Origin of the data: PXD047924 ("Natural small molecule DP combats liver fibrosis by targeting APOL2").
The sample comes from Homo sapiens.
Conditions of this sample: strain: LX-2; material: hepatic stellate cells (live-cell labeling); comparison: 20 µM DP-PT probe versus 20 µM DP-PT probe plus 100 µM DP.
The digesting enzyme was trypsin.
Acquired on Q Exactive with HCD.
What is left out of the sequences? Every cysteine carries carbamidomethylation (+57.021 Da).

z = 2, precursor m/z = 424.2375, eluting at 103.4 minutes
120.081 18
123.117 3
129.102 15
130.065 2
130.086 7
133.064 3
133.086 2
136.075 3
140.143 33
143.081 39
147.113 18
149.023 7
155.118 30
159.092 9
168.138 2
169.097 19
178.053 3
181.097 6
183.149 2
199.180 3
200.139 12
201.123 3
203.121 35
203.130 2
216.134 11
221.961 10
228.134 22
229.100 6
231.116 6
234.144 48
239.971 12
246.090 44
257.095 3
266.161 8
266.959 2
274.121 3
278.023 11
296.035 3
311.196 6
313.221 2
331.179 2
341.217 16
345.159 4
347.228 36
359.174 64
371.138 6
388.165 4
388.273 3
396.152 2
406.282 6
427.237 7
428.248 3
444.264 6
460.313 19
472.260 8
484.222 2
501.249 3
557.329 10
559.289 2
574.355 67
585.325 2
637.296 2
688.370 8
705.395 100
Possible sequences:
- [+43.0058]-VMNLISK | 70%
Assignments: y6 705.40, y5 574.36, internal MNL 359.17, y2 234.14, internal MN 246.09, b1 143.08, y3 347.23, internal NL 228.13, y4 460.31, y1 147.11, internal NLI 341.22, y1-H2O 129.10, internal NL-CO 200.14, y2-H2O 216.13, y5-NH3 557.33, internal MNLI 472.26, y6-NH3 688.37, y1-NH3 130.09, b3-NH3 371.14, b3 388.17, b4 501.25, b2 274.12, internal IS 201.12, internal NLIS 428.25, b4-NH3 484.22